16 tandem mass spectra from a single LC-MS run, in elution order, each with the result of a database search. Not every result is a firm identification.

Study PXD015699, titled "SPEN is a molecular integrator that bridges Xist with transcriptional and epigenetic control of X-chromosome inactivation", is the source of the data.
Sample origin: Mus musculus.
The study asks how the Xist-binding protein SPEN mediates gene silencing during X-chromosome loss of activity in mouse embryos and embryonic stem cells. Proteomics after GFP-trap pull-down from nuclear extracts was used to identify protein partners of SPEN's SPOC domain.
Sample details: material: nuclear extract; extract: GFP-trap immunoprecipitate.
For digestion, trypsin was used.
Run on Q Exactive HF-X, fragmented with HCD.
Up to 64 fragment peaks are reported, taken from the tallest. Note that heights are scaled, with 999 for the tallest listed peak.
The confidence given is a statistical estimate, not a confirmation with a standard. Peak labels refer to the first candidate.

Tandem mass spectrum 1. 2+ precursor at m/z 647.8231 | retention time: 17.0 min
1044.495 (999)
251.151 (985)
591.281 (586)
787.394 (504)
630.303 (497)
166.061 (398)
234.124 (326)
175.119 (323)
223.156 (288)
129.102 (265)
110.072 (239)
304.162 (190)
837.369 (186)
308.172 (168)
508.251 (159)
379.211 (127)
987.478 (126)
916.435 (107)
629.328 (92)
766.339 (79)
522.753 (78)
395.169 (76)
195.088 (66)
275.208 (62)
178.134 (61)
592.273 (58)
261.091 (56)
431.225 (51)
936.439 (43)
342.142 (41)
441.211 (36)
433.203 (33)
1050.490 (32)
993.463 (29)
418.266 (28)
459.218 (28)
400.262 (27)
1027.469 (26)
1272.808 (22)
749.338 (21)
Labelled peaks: 175.119 (y1 +R); 304.162 (y2 +E); 433.203 (y3 +E); 787.394 (y6 +PKE); 916.435 (y7 +E); 987.478 (y8 +A); 1044.495 (y9 +G); 522.753 (y9(2+)); 591.281 (y10(2+) +H); 251.151 (b2 +LH); 308.172 (b3 +G); 379.211 (b4 +A); 508.251 (b5 +E); 1027.469 (y9-NH3); 223.156 (a2); 195.088 (int. HG); 395.169 (int. HGAE); 110.072 (imm. H)
Candidate: LHGAEPKEEER
Confidence: very strong
Molecular formula: C54H87N17O20 | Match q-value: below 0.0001 | Measured neutral mass: 1293.632 Da
Further peaks fit a co-eluting peptide: TGSGGVASSSESNR [z=2] - 459.218 (b6); 592.273 (y5); 766.339 (y7); 837.369 (y8); 936.439 (y9); 993.463 (y10)

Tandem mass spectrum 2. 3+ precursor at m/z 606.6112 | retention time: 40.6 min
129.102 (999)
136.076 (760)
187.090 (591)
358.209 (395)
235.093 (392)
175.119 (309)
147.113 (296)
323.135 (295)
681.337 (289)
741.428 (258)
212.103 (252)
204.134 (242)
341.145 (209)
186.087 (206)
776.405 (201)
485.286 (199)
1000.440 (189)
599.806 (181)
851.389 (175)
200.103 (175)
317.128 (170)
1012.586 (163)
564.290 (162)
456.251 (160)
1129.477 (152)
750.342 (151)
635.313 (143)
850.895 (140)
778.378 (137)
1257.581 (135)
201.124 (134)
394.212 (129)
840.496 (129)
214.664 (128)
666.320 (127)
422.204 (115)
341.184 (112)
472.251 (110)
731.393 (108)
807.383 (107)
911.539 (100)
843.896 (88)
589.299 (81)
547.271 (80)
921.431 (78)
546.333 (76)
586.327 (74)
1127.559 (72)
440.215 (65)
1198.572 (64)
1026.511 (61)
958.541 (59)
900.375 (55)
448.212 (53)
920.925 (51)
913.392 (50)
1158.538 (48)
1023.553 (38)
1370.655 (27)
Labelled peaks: 147.113 (y1 +K); 358.209 (y3 +PN); 472.251 (y4 +N); 635.313 (y5 +Y); 750.342 (y6 +D); 913.392 (y7 +Y); 1000.440 (y8 +S); 1129.477 (y9 +E); 1257.581 (y10 +K); 1370.655 (y11 +I); 778.378 (y13(2+) +NA); 843.896 (y14(2+) +M); 129.102 (y1-H2O); 341.184 (y3-NH3); 235.093 (a2); 317.128 (int. MNA); 136.076 (imm. Y)
Candidate: MMNAIKESYDYNPNK
Confidence: very strong
Molecular formula: C78H120N20O26S2 | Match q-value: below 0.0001 | Measured neutral mass: 1816.812 Da

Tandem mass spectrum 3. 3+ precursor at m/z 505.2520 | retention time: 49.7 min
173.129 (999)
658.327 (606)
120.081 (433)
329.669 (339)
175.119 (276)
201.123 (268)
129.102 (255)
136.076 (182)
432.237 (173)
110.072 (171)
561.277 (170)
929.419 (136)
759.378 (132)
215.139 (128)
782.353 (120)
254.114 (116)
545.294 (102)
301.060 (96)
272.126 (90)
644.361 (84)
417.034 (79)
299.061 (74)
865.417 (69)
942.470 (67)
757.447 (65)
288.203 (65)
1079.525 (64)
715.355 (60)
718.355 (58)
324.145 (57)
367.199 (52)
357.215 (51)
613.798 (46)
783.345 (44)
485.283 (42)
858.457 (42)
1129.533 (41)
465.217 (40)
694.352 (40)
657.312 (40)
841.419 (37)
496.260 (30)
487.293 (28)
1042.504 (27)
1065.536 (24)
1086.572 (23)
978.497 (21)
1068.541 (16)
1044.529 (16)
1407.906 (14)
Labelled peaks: 782.353 (y7); 929.419 (y8 +F); 465.217 (y8(2+)); 1042.504 (y9 +I); 1129.533 (y10 +S); 613.798 (y11(2+) +P); 657.312 (y12(2+) +S); 201.123 (b2 +SI); 129.102 (y1-H2O); 718.355 (y7-CH4SO); 865.417 (y8-CH4SO); 1065.536 (y10-CH4SO); 367.199 (b4-H2O); 173.129 (a2); 254.114 (int. SPS-H2O); 272.126 (int. SPS); 120.081 (imm. F)
Candidate: SISPSIFGGMDM(+15.99)KK
Confidence: weak
Runners-up: SISPSIFGGM(+15.99)DMKK, very weak
Measured neutral mass: 1512.734 Da
Further peaks fit a co-eluting peptide: ITSKDIVTPEAWR [z=3] - 175.119 (y1); 215.139 (b2); 432.237 (y3); 545.294 (b5); 561.277 (y4); 658.327 (y5); 757.447 (b7); 759.378 (y6)

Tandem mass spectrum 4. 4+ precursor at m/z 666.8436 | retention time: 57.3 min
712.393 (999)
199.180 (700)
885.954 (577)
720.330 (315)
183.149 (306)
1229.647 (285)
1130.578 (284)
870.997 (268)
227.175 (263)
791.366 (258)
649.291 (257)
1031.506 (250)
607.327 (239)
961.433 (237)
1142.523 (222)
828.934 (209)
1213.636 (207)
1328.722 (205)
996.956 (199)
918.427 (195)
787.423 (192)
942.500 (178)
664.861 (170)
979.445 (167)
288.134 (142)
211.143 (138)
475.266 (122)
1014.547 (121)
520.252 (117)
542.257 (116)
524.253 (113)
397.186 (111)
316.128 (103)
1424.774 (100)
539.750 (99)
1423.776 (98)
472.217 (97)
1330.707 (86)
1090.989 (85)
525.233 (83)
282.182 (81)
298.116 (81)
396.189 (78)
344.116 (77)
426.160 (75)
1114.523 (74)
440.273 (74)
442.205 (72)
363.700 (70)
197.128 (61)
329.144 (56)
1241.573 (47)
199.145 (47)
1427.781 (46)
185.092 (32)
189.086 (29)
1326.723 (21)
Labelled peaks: 440.273 (y3 +HKR); 787.423 (y6 +EAF); 1014.547 (y8 +QV); 1213.636 (y10 +AQ); 607.327 (y10(2+)); 1326.723 (y11 +I); 1423.776 (y12 +P); 712.393 (y12(2+)); 475.266 (y12(3+)); 1130.578 (y20(2+)); 520.252 (b4); 649.291 (b5 +E); 720.330 (b6 +A); 791.366 (b7 +A); 396.189 (b7(2+)); 979.445 (b9 +ST); 1142.523 (b10 +Y); 1241.573 (b11 +V); 961.433 (b9-H2O); 183.149 (int. PI-CO); 189.086 (int. ST); 197.128 (int. VP); 211.143 (int. PI); 282.182 (int. PIA); 1424.774 (y12 13C)
Candidate: RTFDEAASTYVPIAQQVEAFHKR
Confidence: very strong
Molecular formula: C119H182N34O36 | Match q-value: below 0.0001 | Measured neutral mass: 2663.345 Da

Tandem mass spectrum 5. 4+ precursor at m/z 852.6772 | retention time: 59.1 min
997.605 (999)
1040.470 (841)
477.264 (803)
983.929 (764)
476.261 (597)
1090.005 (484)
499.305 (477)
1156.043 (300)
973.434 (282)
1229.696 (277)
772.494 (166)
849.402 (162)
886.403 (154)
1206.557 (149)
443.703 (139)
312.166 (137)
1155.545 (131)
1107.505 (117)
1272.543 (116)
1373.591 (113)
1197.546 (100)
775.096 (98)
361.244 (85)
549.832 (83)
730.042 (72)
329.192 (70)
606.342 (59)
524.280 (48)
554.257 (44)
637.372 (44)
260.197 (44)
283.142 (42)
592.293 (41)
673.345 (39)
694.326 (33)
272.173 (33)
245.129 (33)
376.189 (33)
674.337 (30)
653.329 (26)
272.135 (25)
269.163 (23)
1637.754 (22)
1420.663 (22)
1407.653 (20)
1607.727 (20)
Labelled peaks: 260.197 (y2 +LK); 361.244 (y3 +T); 772.494 (y7); 997.605 (y9 +PQ); 499.305 (y9(2+)); 549.832 (y10(2+) +T); 1229.696 (y11 +M); 272.135 (b2 +RD); 886.403 (b8); 443.703 (b8(2+)); 973.434 (b9 +S); 1272.543 (b12 +PSD); 1373.591 (b13 +T); 983.929 (b19(2+)); 1040.470 (b20(2+) +L); 1090.005 (b21(2+) +V); 606.342 (y11-H2O(2+)); 1197.546 (b23-NH3(2+)); 283.142 (int. PQG); 524.280 (int. PQGQL); 637.372 (int. PQGQLL)
Candidate: RDQATENASPSDTPHSSANLVMTPQGQLLTLK
Confidence: strong
Molecular formula: C142H235N43O52S | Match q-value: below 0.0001 | Measured neutral mass: 3406.680 Da

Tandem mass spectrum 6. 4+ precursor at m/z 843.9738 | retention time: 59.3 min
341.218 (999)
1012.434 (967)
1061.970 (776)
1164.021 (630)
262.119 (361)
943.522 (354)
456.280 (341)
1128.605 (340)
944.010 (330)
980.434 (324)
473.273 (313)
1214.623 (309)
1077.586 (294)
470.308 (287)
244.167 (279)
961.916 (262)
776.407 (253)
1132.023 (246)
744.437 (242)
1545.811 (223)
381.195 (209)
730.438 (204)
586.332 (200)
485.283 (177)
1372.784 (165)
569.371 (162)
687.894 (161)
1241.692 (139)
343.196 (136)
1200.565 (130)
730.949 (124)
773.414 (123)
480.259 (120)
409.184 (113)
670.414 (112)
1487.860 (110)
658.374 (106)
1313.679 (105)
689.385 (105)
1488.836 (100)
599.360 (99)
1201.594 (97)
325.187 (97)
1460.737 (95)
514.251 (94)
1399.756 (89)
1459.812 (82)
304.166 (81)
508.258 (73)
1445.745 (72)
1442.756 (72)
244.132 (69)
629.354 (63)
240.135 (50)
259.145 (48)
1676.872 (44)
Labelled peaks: 244.167 (y2 +PK); 341.218 (y3 +P); 1077.586 (y9); 1372.784 (y12 +PVV); 1459.812 (y13 +S); 943.522 (y17(2+)); 629.354 (y17(3+)); 343.196 (b3 +VDK); 456.280 (b4 +I); 569.371 (b5 +I); 670.414 (b6 +T); 687.894 (b12(2+)); 1487.860 (b13 +I); 744.437 (b13(2+)); 325.187 (b3-H2O); 514.251 (int. PITDS)
Candidate: VDKIITPLNKDHIPITDSPVVVQQHMLPPK
Confidence: strong
Molecular formula: C153H254N40O43S | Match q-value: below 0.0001 | Measured neutral mass: 3371.866 Da

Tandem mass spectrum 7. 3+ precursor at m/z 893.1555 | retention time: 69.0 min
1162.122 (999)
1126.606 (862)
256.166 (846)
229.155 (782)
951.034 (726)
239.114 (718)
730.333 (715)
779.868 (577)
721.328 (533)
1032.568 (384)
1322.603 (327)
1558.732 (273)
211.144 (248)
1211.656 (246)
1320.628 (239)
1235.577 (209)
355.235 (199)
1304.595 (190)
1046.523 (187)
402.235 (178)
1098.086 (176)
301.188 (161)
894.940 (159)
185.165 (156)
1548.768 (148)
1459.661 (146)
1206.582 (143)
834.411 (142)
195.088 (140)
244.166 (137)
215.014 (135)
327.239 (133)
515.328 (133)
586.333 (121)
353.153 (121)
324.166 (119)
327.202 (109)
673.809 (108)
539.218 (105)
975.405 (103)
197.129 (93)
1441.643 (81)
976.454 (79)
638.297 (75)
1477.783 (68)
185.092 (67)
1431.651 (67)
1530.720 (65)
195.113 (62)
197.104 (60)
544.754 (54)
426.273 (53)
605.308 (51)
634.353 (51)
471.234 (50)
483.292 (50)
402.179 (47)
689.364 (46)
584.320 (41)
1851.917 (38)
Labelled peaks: 244.166 (y2 +PK); 301.188 (y3 +G); 402.235 (y4 +T); 515.328 (y5 +L); 951.034 (y17(2+)); 1032.568 (y18(2+) +Y); 1098.086 (y19(2+) +M); 1126.606 (y20(2+) +G); 1162.122 (y21(2+) +A); 1211.656 (y22(2+) +V); 256.166 (b3 +AAL); 355.235 (b4 +V); 426.273 (b5 +A); 483.292 (b6 +G); 327.239 (a4); 327.202 (int. NLV)
Candidate: AALVAGMYPNLVHVDRENVILTGPK
Confidence: strong
Molecular formula: C120H197N33O34S | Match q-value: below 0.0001 | Measured neutral mass: 2676.445 Da
Further peaks fit a co-eluting peptide: THNGESVSYLFSHVPL [z=2] - 229.155 (y2); 239.114 (b2); 1235.577 (b11); 1322.603 (b12); 1459.661 (b13); 1548.768 (y14); 1558.732 (b14)

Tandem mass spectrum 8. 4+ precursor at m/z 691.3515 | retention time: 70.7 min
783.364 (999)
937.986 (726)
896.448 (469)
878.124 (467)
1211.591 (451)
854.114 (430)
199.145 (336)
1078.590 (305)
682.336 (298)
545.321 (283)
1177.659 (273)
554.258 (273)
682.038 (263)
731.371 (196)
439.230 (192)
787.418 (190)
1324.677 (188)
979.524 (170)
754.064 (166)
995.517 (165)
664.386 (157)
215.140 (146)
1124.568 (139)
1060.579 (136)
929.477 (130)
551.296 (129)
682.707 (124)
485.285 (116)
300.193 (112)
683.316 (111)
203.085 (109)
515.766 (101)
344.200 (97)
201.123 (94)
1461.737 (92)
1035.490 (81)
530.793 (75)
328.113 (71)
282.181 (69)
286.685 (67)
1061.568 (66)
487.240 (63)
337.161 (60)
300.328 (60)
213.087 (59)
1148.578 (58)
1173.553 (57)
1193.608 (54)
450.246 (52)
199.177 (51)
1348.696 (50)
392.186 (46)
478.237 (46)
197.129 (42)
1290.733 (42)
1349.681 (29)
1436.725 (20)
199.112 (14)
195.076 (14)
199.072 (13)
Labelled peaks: 554.258 (y4); 1035.490 (y8); 1148.578 (y9 +I); 1348.696 (y11 +SL); 545.321 (b5); 487.240 (b9(2+)); 1173.553 (b11 +EA); 478.237 (b9-H2O(2+))
Candidate: FRGALPDDTEALQSLIDTHKEFMK
Confidence: strong
Molecular formula: C122H192N32O39S | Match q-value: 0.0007 | Measured neutral mass: 2761.377 Da

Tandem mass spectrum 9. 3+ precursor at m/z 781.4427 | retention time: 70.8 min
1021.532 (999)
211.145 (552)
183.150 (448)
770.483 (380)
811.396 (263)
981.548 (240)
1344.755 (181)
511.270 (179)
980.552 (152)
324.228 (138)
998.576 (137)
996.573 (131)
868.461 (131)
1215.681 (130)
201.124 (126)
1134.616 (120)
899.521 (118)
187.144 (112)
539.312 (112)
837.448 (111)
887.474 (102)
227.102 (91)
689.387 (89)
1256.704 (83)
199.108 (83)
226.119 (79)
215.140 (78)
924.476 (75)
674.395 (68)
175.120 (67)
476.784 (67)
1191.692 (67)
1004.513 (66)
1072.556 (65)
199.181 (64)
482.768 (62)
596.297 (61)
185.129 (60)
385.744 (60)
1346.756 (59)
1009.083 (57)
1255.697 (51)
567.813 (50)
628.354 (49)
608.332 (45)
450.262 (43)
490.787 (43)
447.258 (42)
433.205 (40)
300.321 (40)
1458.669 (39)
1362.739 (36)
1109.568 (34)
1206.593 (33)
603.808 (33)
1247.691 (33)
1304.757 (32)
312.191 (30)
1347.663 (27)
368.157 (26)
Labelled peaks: 811.396 (y7); 924.476 (y8 +I); 1021.532 (y9 +P); 511.270 (y9(2+)); 1134.616 (y10 +I); 567.813 (y10(2+)); 1247.691 (y11 +I); 1344.755 (y12 +P); 226.119 (b2 +QP); 998.576 (b9); 1004.513 (y9-NH3); 868.461 (b8-NH3); 980.552 (b9-H2O); 981.548 (b9-NH3); 490.787 (b9-H2O(2+)); 539.312 (b10-H2O(2+)); 1304.757 (b12-NH3); 183.150 (int. IP-CO); 187.144 (int. IT-CO); 199.108 (int. PT); 211.145 (int. IP); 215.140 (int. IT); 312.191 (int. PIT); 324.228 (int. IPI)
Candidate: QPVKPTYAIPIIPITNSSQFK
Confidence: strong
Molecular formula: C110H176N26O30 | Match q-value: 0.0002 | Measured neutral mass: 2341.306 Da
Further peaks fit a co-eluting peptide: IAIQHLDKISDKVLVDINNPEPLIQTAK [z=4] - 185.129 (b2); 447.258 (y4); 770.483 (y7); 899.521 (y8); 996.573 (y9)

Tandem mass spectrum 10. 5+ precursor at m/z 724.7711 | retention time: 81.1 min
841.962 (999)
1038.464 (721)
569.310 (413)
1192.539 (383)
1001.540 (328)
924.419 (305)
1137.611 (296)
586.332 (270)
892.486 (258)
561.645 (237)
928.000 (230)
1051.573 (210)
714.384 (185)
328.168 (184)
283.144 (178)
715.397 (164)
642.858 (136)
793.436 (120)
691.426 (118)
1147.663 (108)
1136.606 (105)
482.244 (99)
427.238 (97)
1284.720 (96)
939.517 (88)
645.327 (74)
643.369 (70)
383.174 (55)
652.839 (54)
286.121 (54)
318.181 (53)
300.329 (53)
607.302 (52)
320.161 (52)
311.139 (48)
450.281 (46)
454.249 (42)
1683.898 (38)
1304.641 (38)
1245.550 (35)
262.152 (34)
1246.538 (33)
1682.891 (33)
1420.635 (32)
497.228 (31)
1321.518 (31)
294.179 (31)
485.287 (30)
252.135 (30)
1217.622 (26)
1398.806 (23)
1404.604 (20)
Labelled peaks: 450.281 (y3 +FRK); 691.426 (y5 +QI); 1147.663 (y10); 1284.720 (y11 +H); 642.858 (y11(2+)); 793.436 (y14(2+) +GML); 841.962 (y15(2+) +P); 561.645 (y15(3+)); 892.486 (y16(2+) +T); 928.000 (y17(2+) +A); 1001.540 (y18(2+) +F); 924.419 (b8); 1038.464 (b9 +N); 1192.539 (b11 +PG); 1420.635 (b13 +PM); 252.135 (int. PGP); 286.121 (int. GPM); 318.181 (int. VFA); 320.161 (int. TFA); 328.168 (int. PMV); 383.174 (int. PGPM); 427.238 (int. PMVV); 482.244 (int. PGPMV); 607.302 (int. PGMLHA)
Candidate: AFDRTFADNPGPMVVFATPGMLHAGQSLQIFRK
Confidence: strong
Molecular formula: C164H251N45O44S2 | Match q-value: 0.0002 | Measured neutral mass: 3618.819 Da

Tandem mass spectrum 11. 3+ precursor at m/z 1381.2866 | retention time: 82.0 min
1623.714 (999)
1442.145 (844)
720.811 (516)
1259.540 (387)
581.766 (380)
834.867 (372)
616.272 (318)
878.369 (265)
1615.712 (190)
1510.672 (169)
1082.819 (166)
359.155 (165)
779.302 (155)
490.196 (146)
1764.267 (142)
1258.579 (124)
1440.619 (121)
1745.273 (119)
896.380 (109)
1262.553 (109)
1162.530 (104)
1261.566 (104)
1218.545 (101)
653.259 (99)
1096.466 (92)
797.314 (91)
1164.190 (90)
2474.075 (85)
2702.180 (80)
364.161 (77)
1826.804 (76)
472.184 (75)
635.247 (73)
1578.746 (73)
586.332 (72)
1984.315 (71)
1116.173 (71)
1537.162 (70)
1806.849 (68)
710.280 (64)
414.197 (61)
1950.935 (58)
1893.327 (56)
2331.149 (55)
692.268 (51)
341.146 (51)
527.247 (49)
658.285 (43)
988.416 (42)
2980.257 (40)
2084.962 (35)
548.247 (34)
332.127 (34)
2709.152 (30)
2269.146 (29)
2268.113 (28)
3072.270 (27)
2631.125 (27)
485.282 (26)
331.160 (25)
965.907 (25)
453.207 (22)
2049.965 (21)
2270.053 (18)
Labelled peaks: 453.207 (y3 +YDR); 616.272 (y4 +Y); 1162.530 (y8); 581.766 (y8(2+)); 1440.619 (y10 +YD); 720.811 (y10(2+)); 834.867 (y12(2+) +LD); 965.907 (y14(2+) +FD); 1096.466 (y17(2+) +SSS); 1442.145 (y24(2+)); 1510.672 (y25(2+) +H); 1623.714 (y27(2+) +PE); 1745.273 (y30(2+) +GSV); 1826.804 (y31(2+) +Y); 359.155 (b4); 490.196 (b5 +M); 653.259 (b6 +Y); 710.280 (b7 +G); 797.314 (b8 +S); 896.380 (b9 +V); 1259.540 (b12 +PEH); 1950.935 (b19); 2474.075 (b24); 2702.180 (b26 +LD); 341.146 (b4-H2O); 472.184 (b5-H2O); 635.247 (b6-H2O); 692.268 (b7-H2O); 779.302 (b8-H2O); 878.369 (b9-H2O); 331.160 (a4); 332.127 (int. AEM); 364.161 (int. PEH); 548.247 (int. PEHPS)
Candidate: SAAEMYGSVPEHPSPSPLLSSSFDLDYDFQRDYYDR
Confidence: strong
Molecular formula: C184H261N45O63S | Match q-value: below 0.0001 | Measured neutral mass: 4140.838 Da

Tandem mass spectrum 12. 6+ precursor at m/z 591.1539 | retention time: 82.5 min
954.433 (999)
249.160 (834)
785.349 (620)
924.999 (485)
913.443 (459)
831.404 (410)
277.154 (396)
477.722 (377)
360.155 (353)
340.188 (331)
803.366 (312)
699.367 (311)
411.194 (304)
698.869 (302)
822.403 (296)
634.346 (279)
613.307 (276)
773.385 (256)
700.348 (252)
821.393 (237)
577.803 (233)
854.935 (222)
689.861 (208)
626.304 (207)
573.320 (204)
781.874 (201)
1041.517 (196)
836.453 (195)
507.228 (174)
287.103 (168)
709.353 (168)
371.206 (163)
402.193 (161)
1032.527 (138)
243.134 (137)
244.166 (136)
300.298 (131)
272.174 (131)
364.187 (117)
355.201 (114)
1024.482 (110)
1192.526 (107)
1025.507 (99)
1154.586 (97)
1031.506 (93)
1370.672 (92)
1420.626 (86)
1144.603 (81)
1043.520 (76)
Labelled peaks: 371.206 (y3 +HSK); 613.307 (y6 +GNA); 785.349 (y8 +GD); 913.443 (y9 +K); 1041.517 (y10 +Q); 1154.586 (y11 +L); 577.803 (y11(2+)); 634.346 (y12(2+) +L); 698.869 (y13(2+) +E); 924.999 (y17(2+)); 1024.482 (y10-NH3); 689.861 (y13-H2O(2+)); 340.188 (int. PEL); 699.367 (y13(2+) 13C)
Candidate: VLLYLMSPRDPAHTVPELIELLQKGDGNAHSK
Confidence: strong
Molecular formula: C158H257N43O47S | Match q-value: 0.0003 | Measured neutral mass: 3540.880 Da

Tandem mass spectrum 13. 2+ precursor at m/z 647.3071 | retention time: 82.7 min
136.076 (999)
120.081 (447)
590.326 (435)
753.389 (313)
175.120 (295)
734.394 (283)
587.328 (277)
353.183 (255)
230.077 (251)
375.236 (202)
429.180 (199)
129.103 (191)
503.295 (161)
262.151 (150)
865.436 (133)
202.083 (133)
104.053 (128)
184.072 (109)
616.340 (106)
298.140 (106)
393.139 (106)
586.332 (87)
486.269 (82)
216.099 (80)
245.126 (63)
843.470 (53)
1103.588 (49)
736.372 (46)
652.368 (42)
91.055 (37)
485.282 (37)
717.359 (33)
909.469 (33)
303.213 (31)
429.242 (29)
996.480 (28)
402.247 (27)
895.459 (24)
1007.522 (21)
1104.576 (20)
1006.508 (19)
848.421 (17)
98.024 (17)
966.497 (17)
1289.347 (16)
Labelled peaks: 175.120 (y1 +R); 402.247 (y3 +NL); 587.328 (y5 +GQ); 734.394 (y6 +F); 865.436 (y7 +M); 996.480 (y8 +M); 298.140 (b3 +(-17.03)-QSV); 429.180 (b4 +M); 104.053 (imm. M); 120.081 (imm. F)
Candidate: (-17.03)-QSVMMFGQNLR
Confidence: very strong
Molecular formula: C55H88N16O16S2 | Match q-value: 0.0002 | Measured neutral mass: 1292.600 Da
Further peaks fit a co-eluting peptide: IAPLAEGALPYNLAELQR [z=3] - 616.340 (y5); 652.368 (b7); 843.470 (y7); 1103.588 (y9)

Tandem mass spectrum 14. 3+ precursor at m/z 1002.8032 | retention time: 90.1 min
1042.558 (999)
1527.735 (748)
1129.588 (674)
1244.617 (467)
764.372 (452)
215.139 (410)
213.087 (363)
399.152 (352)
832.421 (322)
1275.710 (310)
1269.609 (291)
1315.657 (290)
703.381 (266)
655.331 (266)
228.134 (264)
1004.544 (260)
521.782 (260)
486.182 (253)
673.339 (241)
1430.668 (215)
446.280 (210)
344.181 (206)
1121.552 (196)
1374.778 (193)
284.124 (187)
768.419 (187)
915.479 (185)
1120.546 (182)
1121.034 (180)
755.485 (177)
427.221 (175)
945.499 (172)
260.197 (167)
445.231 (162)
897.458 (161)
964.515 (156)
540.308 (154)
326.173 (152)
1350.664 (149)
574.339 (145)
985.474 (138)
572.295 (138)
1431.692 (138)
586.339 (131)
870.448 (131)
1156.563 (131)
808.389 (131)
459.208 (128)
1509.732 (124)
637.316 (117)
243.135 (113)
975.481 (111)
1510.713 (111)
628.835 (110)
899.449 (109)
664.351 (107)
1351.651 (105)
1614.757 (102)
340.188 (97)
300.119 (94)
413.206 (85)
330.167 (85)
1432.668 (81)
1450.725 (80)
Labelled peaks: 260.197 (y2 +LK); 446.280 (y3 +W); 574.339 (y4 +Q); 703.381 (y5 +E); 832.421 (y6 +E); 945.499 (y7 +L); 1042.558 (y8 +P); 521.782 (y8(2+)); 1129.588 (y9 +S); 1244.617 (y10 +D); 1315.657 (y11 +A); 1430.668 (y12 +D); 1527.735 (y13 +P); 764.372 (y13(2+)); 1614.757 (y14 +S); 215.139 (b2 +TL); 344.181 (b3 +E); 445.231 (b4 +T); 673.339 (b6 +LD); 915.479 (b8 +LE); 1509.732 (y13-H2O); 1510.713 (y13-NH3); 326.173 (b3-H2O); 427.221 (b4-H2O); 540.308 (b5-H2O); 655.331 (b6-H2O); 768.419 (b7-H2O); 897.458 (b8-H2O); 213.087 (int. PD); 243.135 (int. LE); 284.124 (int. PDA); 300.119 (int. SPD); 330.167 (int. TLD); 340.188 (int. PLE); 399.152 (int. PDAD); 413.206 (int. DSPL); 459.208 (int. ETLD); 486.182 (int. PDADS)
Candidate: TLETLDLETSDSSSPDADSPLEEQWLK
Confidence: very strong
Molecular formula: C128H200N30O53 | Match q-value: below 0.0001 | Measured neutral mass: 3005.388 Da

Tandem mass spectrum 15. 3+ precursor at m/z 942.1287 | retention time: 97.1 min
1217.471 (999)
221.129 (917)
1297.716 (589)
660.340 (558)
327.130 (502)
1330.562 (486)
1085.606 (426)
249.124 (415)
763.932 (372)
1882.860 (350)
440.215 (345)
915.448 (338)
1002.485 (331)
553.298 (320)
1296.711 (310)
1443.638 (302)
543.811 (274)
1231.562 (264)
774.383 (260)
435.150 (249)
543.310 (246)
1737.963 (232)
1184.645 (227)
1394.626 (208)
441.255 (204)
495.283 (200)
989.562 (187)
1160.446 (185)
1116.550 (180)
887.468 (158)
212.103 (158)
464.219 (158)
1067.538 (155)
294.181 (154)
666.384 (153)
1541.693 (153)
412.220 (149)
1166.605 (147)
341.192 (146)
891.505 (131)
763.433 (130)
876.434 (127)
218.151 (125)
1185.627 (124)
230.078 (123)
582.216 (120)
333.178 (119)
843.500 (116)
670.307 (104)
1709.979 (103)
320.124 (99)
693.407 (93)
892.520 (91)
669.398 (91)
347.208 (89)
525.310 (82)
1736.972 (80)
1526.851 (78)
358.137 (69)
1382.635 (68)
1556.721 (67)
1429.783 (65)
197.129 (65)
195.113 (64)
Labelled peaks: 218.151 (y2 +AK); 333.178 (y3 +D); 464.219 (y4 +M); 660.340 (y6 +PV); 774.383 (y7 +N); 887.468 (y8 +L); 1002.485 (y9 +D); 1116.550 (y10 +N); 1231.562 (y11 +D); 1394.626 (y12 +Y); 1541.693 (y13 +F); 669.398 (b7); 212.103 (b3-H2O); 440.215 (b5-NH3); 553.298 (b6-NH3); 1067.538 (b11-H2O); 1166.605 (b12-H2O)
Candidate: ATGINLVEADTVVFYDNDLNPVMDAK
Confidence: strong
Molecular formula: C124H194N30O43S | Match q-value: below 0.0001 | Measured neutral mass: 2823.364 Da
Further peaks fit a co-eluting peptide: TFFGDDFIPNDILIGCEEEAEEHGK [z=3] - 249.124 (b2); 341.192 (y3); 1217.471 (y11); 1330.562 (y12); 1382.635 (b12); 1443.638 (y13); 1556.721 (y14); 1882.860 (y17)

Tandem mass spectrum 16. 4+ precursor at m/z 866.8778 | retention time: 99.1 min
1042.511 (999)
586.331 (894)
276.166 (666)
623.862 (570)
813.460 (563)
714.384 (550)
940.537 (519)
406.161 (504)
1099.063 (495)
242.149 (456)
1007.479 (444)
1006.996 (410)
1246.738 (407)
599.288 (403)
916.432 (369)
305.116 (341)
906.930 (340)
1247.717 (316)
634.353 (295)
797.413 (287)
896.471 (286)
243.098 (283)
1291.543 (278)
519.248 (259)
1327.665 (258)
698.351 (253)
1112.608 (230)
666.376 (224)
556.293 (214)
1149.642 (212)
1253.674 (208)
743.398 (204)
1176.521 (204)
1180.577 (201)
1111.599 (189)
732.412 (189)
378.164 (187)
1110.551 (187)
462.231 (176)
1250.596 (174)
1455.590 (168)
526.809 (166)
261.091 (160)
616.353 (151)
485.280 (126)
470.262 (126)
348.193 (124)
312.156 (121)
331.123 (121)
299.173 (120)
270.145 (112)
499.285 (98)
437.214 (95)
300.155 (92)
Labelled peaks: 276.166 (y2 +TR); 462.231 (y4 +AD); 599.288 (y5 +H); 698.351 (y6 +V); 916.432 (y8 +SM); 1176.521 (y10 +ME); 1291.543 (y11 +D); 242.149 (b2 +LQ); 470.262 (b4 +ID); 666.376 (b6 +PV); 797.413 (b7 +M); 312.156 (int. DPV); 331.123 (int. SQD)
Candidate: LQIDPVMVETMEMSQDYYDMESMVHADTR
Confidence: strong
Molecular formula: C145H226N36O52S5 | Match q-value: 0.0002 | Measured neutral mass: 3463.482 Da